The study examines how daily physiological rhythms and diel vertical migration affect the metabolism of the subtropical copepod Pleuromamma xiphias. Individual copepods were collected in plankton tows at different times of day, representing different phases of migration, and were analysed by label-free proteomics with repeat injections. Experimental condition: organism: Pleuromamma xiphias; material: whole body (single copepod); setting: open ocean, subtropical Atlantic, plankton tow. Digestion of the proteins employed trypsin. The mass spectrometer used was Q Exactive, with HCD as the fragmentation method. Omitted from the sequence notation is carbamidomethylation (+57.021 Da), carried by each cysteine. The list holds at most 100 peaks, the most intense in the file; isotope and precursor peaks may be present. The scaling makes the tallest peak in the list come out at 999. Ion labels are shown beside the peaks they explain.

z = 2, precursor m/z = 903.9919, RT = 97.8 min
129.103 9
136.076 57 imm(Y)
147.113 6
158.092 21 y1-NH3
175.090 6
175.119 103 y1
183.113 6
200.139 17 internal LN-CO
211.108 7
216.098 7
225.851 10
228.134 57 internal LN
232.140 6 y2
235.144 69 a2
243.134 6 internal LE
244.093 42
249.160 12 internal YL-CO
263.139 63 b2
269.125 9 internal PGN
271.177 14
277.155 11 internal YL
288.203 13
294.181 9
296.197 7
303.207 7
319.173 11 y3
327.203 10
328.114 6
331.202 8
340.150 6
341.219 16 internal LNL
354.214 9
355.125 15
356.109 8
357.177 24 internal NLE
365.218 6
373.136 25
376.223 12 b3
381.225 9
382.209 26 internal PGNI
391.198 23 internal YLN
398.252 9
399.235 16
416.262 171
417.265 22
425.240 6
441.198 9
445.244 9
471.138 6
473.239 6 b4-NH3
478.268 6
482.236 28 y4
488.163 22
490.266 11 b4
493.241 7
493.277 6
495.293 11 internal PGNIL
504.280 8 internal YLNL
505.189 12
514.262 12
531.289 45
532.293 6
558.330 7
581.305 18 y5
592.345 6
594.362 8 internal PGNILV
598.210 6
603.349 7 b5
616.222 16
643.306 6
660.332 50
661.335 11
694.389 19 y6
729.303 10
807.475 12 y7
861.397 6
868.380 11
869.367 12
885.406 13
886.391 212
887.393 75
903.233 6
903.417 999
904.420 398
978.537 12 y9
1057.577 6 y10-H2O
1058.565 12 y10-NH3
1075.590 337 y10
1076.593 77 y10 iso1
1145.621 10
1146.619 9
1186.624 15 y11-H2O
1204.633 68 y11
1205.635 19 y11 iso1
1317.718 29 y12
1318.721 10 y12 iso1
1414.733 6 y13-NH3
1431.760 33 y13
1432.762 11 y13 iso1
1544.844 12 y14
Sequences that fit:
#1 VYLNLEPGNILVYSGR (prob. 99%)
Modifications: none
Theoretical neutral mass: 1805.9676 Da
Precursor error: +0.9 ppm
Explained intensity: 35%
Cleavages seen: 13 of 15
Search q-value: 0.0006
Observed mass: 1805.969 Da